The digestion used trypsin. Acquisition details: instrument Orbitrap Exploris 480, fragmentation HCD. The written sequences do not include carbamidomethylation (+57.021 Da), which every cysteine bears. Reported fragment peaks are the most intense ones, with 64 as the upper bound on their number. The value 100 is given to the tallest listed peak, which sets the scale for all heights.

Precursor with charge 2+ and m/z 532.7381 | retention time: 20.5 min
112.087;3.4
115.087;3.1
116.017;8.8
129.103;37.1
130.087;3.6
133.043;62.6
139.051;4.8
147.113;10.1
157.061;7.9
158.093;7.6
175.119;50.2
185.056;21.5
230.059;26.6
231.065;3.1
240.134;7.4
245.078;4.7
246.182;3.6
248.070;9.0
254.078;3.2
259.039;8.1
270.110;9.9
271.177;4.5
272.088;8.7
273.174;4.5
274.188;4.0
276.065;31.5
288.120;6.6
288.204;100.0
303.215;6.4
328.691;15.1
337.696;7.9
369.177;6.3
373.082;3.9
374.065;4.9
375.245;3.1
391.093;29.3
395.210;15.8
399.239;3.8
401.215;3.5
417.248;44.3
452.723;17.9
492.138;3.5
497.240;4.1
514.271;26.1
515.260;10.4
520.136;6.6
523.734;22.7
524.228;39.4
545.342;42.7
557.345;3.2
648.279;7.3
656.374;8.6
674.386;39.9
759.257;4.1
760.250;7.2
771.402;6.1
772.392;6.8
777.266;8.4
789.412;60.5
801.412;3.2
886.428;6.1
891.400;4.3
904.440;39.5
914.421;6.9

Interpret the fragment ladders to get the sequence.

The uncharged mass of the precursor at m/z 532.7381 (2+) is 1063.462 Da.

y ions, from the C-terminus, starting at water plus a proton (19.018):
y1 175.119: +156.101 = R
y2 288.204: +113.085 = L/I
y3 417.248: +129.044 = E
y4 545.342: +128.094 = K
y5 674.386: +129.044 = E
y6 789.412: +115.026 = D
y7 904.440: +115.028 = D
From the end of the y ladder to the whole peptide (MH+): 160.03 = C(+57.02)

b fragments, read from the N-terminus, starting with one proton (1.007):
b2 276.065: +275.058 = perhaps C(+57.02) + D (order unknown)
b3 391.093: +115.028 = D
b4 520.136: +129.043 = E

The spectrum is assigned to CDDEKELR, calculated mass 1063.460 Da. The mass differences alone cannot distinguish L from I.

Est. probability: 0.99
Peaks accounted for: 112.09 R-NH3 immonium | 133.04 a1 | 158.09 y1-NH3 | 175.12 y1 | 245.08 internal-DE | 248.07 a2 | 271.18 y2-NH3 | 273.17 y4²⁺ | 276.07 b2 | 288.20 y2 | 328.69 y5-H2O²⁺ | 337.70 y5²⁺ | 373.08 b3-H2O | 391.09 b3 | 395.21 y6²⁺ | 399.24 y3-H2O | 417.25 y3 | 452.72 y7²⁺ | 492.14 a4 | 520.14 b4 | 523.73 parent-H2O²⁺ | 524.23 parent-NH3²⁺ | 545.34 y4 | 656.37 y5-H2O | 674.39 y5 | 759.26 b6-H2O | 760.25 b6-NH3 | 771.40 y6-H2O | 772.39 y6-NH3 | 789.41 y6 | 886.43 y7-H2O | 904.44 y7